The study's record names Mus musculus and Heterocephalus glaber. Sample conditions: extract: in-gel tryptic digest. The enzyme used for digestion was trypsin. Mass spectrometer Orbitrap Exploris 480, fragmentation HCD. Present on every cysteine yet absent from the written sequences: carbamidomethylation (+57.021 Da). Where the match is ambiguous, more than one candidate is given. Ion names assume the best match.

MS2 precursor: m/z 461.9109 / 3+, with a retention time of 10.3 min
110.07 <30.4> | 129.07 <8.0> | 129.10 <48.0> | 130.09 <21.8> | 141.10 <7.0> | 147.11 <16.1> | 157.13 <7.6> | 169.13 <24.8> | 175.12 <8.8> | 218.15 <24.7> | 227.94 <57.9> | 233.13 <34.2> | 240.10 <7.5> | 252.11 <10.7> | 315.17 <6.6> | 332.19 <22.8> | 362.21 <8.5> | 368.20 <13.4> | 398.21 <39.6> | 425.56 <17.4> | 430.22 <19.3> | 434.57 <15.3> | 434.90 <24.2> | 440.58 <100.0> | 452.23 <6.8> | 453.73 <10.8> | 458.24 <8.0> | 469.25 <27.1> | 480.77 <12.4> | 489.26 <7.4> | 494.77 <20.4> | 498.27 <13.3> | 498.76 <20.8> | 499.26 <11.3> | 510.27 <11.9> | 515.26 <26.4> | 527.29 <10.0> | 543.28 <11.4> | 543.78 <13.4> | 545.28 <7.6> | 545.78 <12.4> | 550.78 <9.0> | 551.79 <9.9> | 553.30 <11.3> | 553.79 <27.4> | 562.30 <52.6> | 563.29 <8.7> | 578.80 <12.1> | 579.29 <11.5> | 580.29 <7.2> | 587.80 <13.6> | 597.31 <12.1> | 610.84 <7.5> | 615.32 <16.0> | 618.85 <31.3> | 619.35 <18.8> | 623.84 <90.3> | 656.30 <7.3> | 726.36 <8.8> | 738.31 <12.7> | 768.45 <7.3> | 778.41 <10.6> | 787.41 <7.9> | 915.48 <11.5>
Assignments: 110.07 Imm-H, 129.10 y(1)-H2O, 130.09 y(1)-NH3, 147.11 y(1), 218.15 y(2), 233.13 a(2), 315.17 y(3)-NH3, 332.19 y(3), 440.58 p-CH4SO^3, 452.23 y(4)-NH3, 458.24 b(7)^2, 469.25 y(4), 498.27 y(8)^2, 545.28 b(4), 553.30 y(9)-H2O^2, 553.79 y(9)-NH3^2, 562.30 y(9)^2, 580.29 y(5)-NH3, 597.31 y(5), 618.85 y(10)^2, 726.36 y(6), 787.41 b(6), 915.48 b(7)
Proposed peptides:
- M[Oxidation]LQRIEQHNAK - 0.99
Mods: oxidation on M1 | Molecular formula: C57H98N20O18S | Calculated monoisotopic mass: 1382.7089 Da | Intensity explained: 44% | Bond coverage: 10 of 10 | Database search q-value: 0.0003 | Species: Heterocephalus glaber | Measured neutral mass: 1382.711 Da